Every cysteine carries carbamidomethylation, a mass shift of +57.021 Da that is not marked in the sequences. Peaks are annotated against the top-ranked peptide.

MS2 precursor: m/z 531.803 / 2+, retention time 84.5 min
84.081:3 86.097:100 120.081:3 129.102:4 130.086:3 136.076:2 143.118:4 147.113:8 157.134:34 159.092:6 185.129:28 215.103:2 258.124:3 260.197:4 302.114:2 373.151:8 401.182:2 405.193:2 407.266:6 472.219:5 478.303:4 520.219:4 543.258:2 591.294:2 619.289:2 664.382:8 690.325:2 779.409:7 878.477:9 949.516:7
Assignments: [(84.08, "immonium K-NH3"), (86.10, "immonium L/I"), (120.08, "immonium F"), (129.10, "y1-H2O"), (130.09, "y1-NH3"), (147.11, "y1"), (157.13, "a2"), (159.09, "immonium W"), (185.13, "b2"), (215.10, "internal VD"), (258.12, "internal WA"), (260.20, "y2"), (302.11, "internal DW"), (373.15, "internal DWA"), (401.18, "internal VDW"), (405.19, "internal WAF"), (407.27, "y3"), (472.22, "internal AVDW"), (478.30, "y4"), (520.22, "internal DWAF"), (664.38, "y5"), (779.41, "y6"), (878.48, "y7"), (949.52, "y8")]
ID: IAVDWAFIK
Probability: 0.99
Modified residues: none
Theoretical neutral mass: 1061.5910 Da
Share of listed intensity explained: 95%
Bonds covered: 8 of 8
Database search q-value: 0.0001
Precursor neutral mass: 1061.591 Da
Residues whose order the peaks leave open: none

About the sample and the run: Peptides were produced with trypsin as the protease. Instrument used: Q Exactive.